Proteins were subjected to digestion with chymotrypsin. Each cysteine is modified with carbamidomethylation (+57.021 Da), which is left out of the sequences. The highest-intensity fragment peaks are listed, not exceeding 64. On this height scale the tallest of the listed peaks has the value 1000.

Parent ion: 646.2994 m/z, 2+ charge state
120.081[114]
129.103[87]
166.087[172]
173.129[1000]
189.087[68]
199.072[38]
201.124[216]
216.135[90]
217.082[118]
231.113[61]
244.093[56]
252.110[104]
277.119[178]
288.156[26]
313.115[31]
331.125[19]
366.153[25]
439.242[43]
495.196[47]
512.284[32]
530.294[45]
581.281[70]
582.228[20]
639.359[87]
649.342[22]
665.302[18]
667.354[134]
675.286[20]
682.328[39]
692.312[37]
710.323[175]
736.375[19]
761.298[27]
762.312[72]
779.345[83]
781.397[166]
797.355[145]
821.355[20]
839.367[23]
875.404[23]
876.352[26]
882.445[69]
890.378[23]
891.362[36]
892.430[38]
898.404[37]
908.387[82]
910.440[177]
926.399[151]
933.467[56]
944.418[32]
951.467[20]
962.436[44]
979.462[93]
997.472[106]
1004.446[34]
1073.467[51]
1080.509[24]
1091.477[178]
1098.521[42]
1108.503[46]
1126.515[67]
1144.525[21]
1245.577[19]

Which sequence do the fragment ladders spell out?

The neutral mass of the precursor (m/z 646.2994, 2+) is 1290.584 Da.

y series, read from the C-terminus, starting from water plus a proton (19.018):
y1 166.087: +147.069 = F
y? 762.312: +596.225 = residues left unassigned
y? 876.352: +114.040 = N
y? 1004.446: +128.094 = K
y? 1091.477: +87.031 = S
Spacing between the final y ion and MH+: 200.11 = a gap that fits L/I + S, or T + V (order open)

The b-ion series, read from the N-terminus, with a start of 1.007 (one proton):
b2 201.124: +200.117 = a gap that fits L/I + S, or T + V (order open)
b3 288.156: +87.032 = S
b5 530.294: +242.138 = a gap that fits E + L/I, or K + N (order open)
b6 667.354: +137.060 = H
b7 781.397: +114.043 = N
b8 910.440: +129.043 = E
b9 997.472: +87.032 = S
b10 1126.515: +129.043 = E
Subtracting water and the last b ion from MH+: 147.07 = F

Together the steps give (200.117 Da)SKNHNESEF, with each open stretch written as its mass.

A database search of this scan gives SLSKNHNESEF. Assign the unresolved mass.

Gap 200.117 -> SL (200.116)
Whole peptide: calculated 1290.584 Da, measured 1290.584.

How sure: secure, 99%
Identified fragments: 120.081 is imm. F, 166.087 is y_1+, 173.129 is a_2+, 189.087 is internal ES-CO, 199.072 is internal ES-H2O, 201.124 is b_2+, 216.135 is internal SK, 217.082 is internal ES, 244.093 is internal NE, 252.110 is internal NH, 277.119 is y_2-H2O+, 288.156 is b_3+, 313.115 is internal NES-H2O, 331.125 is internal NES, 366.153 is internal NHN, 495.196 is internal NHNE, 512.284 is b_5-H2O+, 530.294 is b_5+, 639.359 is a_6+, 649.342 is b_6-H2O+, 667.354 is b_6+, 762.312 is y_6+, 781.397 is b_7+, 876.352 is y_7+, 882.445 is a_8+, 892.430 is b_8-H2O+, 910.440 is b_8+, 979.462 is b_9-H2O+, 997.472 is b_9+, 1004.446 is y_8+, 1073.467 is y_9-H2O+, 1091.477 is y_9+, 1098.521 is a_10+, 1108.503 is b_10-H2O+, 1126.515 is b_10+